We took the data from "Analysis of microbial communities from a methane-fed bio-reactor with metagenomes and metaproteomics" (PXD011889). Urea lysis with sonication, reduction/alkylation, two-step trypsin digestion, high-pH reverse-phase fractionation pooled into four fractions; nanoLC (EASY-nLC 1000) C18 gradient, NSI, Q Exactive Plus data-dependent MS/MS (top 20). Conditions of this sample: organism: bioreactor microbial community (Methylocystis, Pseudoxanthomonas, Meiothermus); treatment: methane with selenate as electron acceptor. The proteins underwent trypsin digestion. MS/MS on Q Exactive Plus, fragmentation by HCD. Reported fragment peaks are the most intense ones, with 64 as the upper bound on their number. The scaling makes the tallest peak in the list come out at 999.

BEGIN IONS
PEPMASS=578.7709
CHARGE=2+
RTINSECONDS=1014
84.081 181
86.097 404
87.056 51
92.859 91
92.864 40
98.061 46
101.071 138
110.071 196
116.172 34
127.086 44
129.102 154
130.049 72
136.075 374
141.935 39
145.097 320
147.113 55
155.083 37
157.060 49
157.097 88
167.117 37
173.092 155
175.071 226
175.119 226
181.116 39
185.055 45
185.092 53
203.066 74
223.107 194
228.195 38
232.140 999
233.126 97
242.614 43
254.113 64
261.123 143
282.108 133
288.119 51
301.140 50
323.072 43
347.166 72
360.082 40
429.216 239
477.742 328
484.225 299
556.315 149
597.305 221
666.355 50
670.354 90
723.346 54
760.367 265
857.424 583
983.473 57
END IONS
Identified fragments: y1 (175.119), y2 (232.140), y3 (347.166), y4 (484.225), y5 (597.305), y6 (760.367), y7 (857.424), y7++ (429.216), y8++ (477.742), b2 (203.066), b2-H2O (185.055), b3-H2O (282.108), a2 (175.071), int. SP-CO (157.097), int. SP (185.092), int. PY-CO (233.126), int. PY (261.123), int. PPYLHD (723.346), imm. L/I (86.097), imm. H (110.071), imm. Y (136.075)
First choice: DSPPYLHDGR
ID confidence: 0.99
Molecular formula: C50H73N15O17 | Explained intensity: 68% | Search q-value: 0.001 | Protein match: Cytochrome b6 (LMG27198_17160, A0A9W6LRW6) | Residues whose order the peaks leave open: D1-S2